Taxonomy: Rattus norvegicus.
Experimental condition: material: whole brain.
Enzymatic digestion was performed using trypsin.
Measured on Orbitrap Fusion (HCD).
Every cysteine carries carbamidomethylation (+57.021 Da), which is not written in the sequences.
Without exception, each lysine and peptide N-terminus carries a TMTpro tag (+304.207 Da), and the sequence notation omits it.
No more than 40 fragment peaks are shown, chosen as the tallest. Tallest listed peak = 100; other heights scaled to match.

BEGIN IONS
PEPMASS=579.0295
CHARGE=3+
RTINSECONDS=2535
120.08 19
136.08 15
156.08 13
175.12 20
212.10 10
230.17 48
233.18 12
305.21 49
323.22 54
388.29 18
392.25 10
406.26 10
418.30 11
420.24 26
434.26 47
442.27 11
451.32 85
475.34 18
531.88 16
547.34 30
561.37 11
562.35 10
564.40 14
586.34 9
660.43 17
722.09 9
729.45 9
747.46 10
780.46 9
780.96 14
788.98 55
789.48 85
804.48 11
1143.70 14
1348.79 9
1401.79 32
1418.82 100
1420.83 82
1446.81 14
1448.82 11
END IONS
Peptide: ELLSGPNRLK [very high]
Molecular formula: C65[13C]14H137N17[15N]4O21
Calculated mass: 1734.0649 Da
Precursor mass error: +1.0 ppm
Matched intensity: 28%
Backbone bonds with an ion: 7 of 9
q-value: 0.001
Source protein: Phosphoglucomutase-1 (Pgm1, P38652)
Protein positions: 210-219
Neutral mass: 1734.067 Da
Fragment assignments:
305.21 → intact tag
406.26 → a1
434.26 → b1
451.32 → y1
547.34 → b2
564.40 → y2
586.34 → b8++
660.43 → b3
729.45 → b4-H2O
747.46 → b4
804.48 → b5